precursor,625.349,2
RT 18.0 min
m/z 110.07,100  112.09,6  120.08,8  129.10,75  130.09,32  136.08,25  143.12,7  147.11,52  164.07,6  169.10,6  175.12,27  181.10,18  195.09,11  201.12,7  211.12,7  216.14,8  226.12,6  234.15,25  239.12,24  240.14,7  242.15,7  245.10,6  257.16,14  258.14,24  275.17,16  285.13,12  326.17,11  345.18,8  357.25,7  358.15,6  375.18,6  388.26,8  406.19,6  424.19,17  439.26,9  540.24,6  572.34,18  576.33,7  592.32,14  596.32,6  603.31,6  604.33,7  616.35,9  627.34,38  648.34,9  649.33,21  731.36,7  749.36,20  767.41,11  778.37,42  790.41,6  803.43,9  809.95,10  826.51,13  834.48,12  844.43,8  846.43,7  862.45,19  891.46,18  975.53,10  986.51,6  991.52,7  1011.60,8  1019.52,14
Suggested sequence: HTGQPLDIIQK [85%]; alternatively anything else [15%]
Elemental formula: C55H92N16O17
Bond coverage: 6 of 10
Annotation: 110.07 -> immonium H | 129.10 -> y1-H2O | 147.11 -> y1 | 130.09 -> y1-NH3 | 258.14 -> y2-NH3 | 239.12 -> b2 | 749.36 -> b7 | 862.45 -> b8 | 424.19 -> b4 | 275.17 -> y2 | 826.51 -> y7 | 326.17 -> internal PLD | 975.53 -> b9 | 616.35 -> parent-H2O²⁺ | 388.26 -> y3 | 1011.60 -> y9 | 844.43 -> b8-H2O | 211.12 -> a2 | 731.36 -> b7-H2O | 375.18 -> b7²⁺ | 406.19 -> b4-H2O

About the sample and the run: Cleaved with trypsin. The technique used to fragment the peptides was HCD.